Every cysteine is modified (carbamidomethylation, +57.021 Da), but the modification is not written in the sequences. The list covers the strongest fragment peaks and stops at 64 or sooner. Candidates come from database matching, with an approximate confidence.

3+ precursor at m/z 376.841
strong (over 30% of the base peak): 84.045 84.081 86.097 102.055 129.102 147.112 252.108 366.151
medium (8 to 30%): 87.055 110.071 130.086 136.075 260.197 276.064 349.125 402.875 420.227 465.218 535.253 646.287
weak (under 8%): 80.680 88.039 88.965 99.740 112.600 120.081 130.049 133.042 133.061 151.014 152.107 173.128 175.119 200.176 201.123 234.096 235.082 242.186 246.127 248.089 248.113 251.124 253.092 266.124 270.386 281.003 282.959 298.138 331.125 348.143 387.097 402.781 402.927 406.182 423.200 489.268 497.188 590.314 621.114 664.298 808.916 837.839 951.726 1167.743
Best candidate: NHNVEDCLK [99%]
Modified residues: only the fixed ones
Monoisotopic mass: 1127.5030 Da
Intensity explained: 78%
Bonds covered: 7 of 8
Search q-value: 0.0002
Organism: Schistosoma mansoni
Precursor neutral mass: 1127.501 Da
Peak identities:
84.045  imm. E-H2O
84.081  imm. K-NH3
86.097  imm. L/I
87.055  a1
88.039  imm. D
102.055  imm. E
110.071  imm. H
129.102  y1-H2O
130.086  y1-NH3
133.042  imm. C(cam)
147.112  y1
234.096  b2-H2O
235.082  b2-NH3
242.186  y2-H2O
252.108  b2
260.197  y2
276.064  int DC
348.143  b3-H2O
349.125  b3-NH3
366.151  b3
420.227  y3
465.218  b4
535.253  y4
646.287  y5-H2O
664.298  y5

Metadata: The sample under study is from Schistosoma mansoni. Sample details: material: esophageal fragment of adult worm; time: adult, 45 days after mouse infection. Cleaved with trypsin. Instrument | Q Exactive HF.